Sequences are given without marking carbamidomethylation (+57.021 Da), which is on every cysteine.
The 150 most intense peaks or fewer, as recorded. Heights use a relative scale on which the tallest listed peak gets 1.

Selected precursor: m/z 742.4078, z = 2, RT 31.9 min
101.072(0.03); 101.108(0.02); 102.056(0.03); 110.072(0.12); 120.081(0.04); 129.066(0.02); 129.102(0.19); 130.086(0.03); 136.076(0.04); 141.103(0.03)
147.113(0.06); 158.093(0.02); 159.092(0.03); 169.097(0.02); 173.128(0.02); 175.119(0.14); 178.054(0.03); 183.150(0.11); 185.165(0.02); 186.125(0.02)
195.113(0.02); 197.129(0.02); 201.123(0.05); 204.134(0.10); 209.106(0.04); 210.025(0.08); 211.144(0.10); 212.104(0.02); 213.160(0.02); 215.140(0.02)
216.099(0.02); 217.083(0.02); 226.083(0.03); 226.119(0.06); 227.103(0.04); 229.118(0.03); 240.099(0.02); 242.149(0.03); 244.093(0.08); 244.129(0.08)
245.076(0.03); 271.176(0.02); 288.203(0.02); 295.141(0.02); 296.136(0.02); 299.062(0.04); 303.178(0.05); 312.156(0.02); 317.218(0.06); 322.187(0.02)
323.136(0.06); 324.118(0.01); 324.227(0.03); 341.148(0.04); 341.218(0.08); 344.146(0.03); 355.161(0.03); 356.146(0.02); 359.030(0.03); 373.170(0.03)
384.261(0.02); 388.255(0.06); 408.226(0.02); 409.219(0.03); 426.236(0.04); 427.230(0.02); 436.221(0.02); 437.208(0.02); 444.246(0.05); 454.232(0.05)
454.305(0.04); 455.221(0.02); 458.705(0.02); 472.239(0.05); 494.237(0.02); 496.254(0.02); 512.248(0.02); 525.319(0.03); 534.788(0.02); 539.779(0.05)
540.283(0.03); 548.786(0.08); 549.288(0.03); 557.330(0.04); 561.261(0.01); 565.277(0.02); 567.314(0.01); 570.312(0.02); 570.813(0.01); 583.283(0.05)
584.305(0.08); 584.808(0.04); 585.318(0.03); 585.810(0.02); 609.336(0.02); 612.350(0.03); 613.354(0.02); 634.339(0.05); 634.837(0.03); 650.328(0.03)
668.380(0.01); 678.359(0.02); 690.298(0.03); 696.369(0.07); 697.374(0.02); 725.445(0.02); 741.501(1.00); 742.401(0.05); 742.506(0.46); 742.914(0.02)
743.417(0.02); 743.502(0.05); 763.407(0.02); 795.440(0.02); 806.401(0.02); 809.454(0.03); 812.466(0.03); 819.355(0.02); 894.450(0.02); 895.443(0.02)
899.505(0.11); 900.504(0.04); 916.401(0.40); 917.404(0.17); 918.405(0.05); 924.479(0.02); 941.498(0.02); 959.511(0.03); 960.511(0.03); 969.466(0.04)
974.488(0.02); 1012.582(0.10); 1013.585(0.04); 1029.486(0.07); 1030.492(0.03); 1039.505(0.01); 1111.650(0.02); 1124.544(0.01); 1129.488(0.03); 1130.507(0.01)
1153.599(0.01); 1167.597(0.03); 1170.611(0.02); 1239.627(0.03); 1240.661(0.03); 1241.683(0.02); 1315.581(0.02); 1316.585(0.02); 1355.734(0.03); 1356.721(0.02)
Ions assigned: 147.113 y1 +K, 204.134 y2 +G, 317.218 y3 +I, 388.255 y4 +A, 525.319 y5 +H, 612.350 y6 +S, 725.445 y7 +L, 812.466 y8 +S, 899.505 y9 +S, 1012.582 y10 +I, 1111.650 y11 +V, 1355.734 y13 +DE, 678.359 y13²⁺, 244.129 b2 +KD, 373.170 b3 +E, 472.239 b4 +V, 585.318 b5 +I, 959.511 b9, 548.786 b10²⁺ +H, 1167.597 b11 +A, 584.305 b11²⁺, 129.102 y1-H2O, 130.086 y1-NH3, 186.125 y2-H2O, 795.440 y8-NH3, 226.119 b2-H2O, 227.103 b2-NH3, 355.161 b3-H2O, 356.146 b3-NH3, 454.232 b4-H2O, 455.221 b4-NH3, 567.314 b5-H2O, 941.498 b9-H2O, 539.779 b10-H2O²⁺, 101.108 a1, 444.246 a4, 557.330 a5, 242.149 internal AIG, 296.136 internal SHA, 322.187 internal HAI, 344.146 internal DEV, 409.219 internal LSHA, 102.056 E immonium, 110.072 H immonium, 540.283 b10-H2O²⁺ iso1, 549.288 b10²⁺ iso1, 584.808 b11²⁺ iso1, 613.354 y6 iso1, 900.504 y9 iso1, 960.511 b9 iso1, 1013.585 y10 iso1
Assignment: KDEVISSLSHAIGK
Reliability: high, 99%
Molecular formula: C64H110N18O22 | Intensity explained: 31% | Backbone bonds with an ion: 13 of 13 | From protein: Centrosomal protein POC5 (POC5, Q8NA72) | Organism: Homo sapiens | Measured neutral mass: 1482.801 Da

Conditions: The sample under study is from Homo sapiens. The study identifies the protein content of purified human centrosomes. Two independently prepared centrosome fractions were analysed by nanoLC-MS/MS and their protein contents compared. Sample conditions: material: purified centrosomes; extract: centrosome fraction; method: nanoLC-MS/MS, Q Exactive. Enzyme: trypsin. Precursor fragmentation: HCD.